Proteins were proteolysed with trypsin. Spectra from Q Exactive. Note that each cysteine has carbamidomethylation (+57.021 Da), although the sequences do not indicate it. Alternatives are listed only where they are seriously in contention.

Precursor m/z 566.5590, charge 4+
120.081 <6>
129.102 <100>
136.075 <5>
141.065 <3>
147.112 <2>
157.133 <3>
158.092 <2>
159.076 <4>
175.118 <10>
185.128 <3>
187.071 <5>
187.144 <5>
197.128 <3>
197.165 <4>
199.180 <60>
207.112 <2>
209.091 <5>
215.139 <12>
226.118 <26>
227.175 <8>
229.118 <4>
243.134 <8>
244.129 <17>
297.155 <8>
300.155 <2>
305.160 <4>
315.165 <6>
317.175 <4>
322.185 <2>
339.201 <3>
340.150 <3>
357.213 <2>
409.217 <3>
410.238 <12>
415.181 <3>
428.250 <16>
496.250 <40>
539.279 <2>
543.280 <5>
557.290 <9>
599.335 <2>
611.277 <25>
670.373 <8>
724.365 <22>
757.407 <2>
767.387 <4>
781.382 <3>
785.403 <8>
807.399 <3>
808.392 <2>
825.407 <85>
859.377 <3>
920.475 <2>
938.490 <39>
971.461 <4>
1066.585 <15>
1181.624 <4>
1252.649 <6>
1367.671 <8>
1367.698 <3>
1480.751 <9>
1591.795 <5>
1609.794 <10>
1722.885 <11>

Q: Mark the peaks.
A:
ion	m/z
y1	175.118
y2	322.185
y3	409.217
y4	496.250
y5	611.277
y6	724.365
y7	825.407
y8	938.490
y9	1066.585
y11	1252.649
y12	1367.671
y13	1480.751
y14	1609.794
y15	1722.885
b2	227.175
y1-NH3	158.092
y2-NH3	305.160
y7-H2O	807.399
y8-H2O	920.475
y14-H2O	1591.795
a2	199.180
internal IA-CO	157.133
internal AD-CO	159.076
internal IA	185.128
internal AD	187.071
internal IT-CO	187.144
internal IT-H2O	197.128
internal IT	215.139
internal ID	229.118
internal LE	243.134
internal DK	244.129
internal IAD	300.155
internal ADK	315.165
internal DKL	357.213
internal IDAD	415.181
internal IADK	428.250
immonium F	120.081

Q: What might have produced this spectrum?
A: LIADKLEIDADKITLDSSFR
ID confidence: high, 95%

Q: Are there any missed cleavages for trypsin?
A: 2, namely after K5 and K12.